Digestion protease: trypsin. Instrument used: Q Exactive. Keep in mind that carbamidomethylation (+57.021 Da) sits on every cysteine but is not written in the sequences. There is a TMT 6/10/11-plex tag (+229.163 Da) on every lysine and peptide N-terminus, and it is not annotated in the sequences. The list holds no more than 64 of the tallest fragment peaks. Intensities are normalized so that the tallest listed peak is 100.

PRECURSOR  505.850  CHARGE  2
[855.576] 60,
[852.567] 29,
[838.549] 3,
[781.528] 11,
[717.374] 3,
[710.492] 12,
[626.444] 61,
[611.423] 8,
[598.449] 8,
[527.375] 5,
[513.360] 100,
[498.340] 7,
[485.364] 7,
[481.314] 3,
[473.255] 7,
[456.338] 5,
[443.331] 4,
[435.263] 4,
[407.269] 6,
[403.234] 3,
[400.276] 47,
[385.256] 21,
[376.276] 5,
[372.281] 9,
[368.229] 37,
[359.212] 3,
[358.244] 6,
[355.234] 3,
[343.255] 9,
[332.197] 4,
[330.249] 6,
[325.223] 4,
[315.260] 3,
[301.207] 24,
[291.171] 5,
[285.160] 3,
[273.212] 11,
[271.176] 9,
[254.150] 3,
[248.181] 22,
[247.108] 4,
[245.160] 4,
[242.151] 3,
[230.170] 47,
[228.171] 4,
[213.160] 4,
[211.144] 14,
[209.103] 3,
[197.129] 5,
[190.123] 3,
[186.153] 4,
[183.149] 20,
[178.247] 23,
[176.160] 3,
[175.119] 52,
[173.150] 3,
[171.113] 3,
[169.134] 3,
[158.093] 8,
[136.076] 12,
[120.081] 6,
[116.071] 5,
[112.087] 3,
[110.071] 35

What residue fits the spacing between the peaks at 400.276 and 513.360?
Peak-to-peak difference 113.084; matches leucine or isoleucine (L/I), residue mass 113.084.

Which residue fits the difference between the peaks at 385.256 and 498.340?
Peak-to-peak difference 113.084; matches leucine or isoleucine (L/I), residue mass 113.084.

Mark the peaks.
y1 at 175.119, y3 at 385.256, y4 at 498.340, y5 at 611.423, y6 at 710.492, b1 at 301.207, b2 at 400.276, b3 at 513.360, b4 at 626.444, y1-NH3 at 158.093, y2-NH3 at 271.176, y3-NH3 at 368.229, y4-NH3 at 481.314, a1 at 273.212, a2 at 372.281, a3 at 485.364, a4 at 598.449, internal-IP-CO at 183.149, internal-IP at 211.144, internal-VL at 213.160, imm. R-NH3 at 112.087, cleaved tag at 230.170

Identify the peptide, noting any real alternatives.
AVLIPIR - 0.95

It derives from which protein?
Protein FAM98C (FAM98C, Q17RN3), residues 258 to 264.